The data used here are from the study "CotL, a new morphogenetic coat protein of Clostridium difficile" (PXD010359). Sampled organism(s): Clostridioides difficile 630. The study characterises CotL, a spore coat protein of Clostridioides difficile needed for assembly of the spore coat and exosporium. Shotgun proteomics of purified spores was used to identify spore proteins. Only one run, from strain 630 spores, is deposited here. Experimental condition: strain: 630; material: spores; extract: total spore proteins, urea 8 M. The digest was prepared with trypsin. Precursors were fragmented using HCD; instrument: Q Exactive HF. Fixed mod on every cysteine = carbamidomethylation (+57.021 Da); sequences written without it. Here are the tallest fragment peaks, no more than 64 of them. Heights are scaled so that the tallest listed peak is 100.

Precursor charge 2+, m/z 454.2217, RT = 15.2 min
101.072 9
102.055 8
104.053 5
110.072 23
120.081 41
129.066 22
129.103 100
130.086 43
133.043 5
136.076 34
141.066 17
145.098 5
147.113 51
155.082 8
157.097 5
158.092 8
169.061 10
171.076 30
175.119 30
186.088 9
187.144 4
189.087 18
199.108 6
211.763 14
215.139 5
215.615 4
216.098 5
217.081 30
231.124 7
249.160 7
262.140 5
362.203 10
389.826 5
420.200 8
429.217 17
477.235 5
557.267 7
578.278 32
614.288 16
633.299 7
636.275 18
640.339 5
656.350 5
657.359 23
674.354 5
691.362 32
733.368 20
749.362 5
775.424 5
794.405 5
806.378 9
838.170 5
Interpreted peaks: 147.113 y1 +K | 362.203 y3 +SQ | 477.235 y4 +D | 578.278 y5 +T | 691.362 y6 +I | 806.378 y7 +D | 217.081 b2 +TD | 129.103 y1-H2O | 130.086 y1-NH3 | 189.087 a2 | 101.072 immonium Q
Peptide call: TDITDSQK, confident
Elemental formula: C36H62N10O17
Precursor error: -0.7 ppm
Explained intensity: 42%
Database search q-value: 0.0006
From protein: Cell wall binding protein cwp2 (cwp2, Q183M5)
Protein positions: 582-589
Order taken from the database: S6-Q7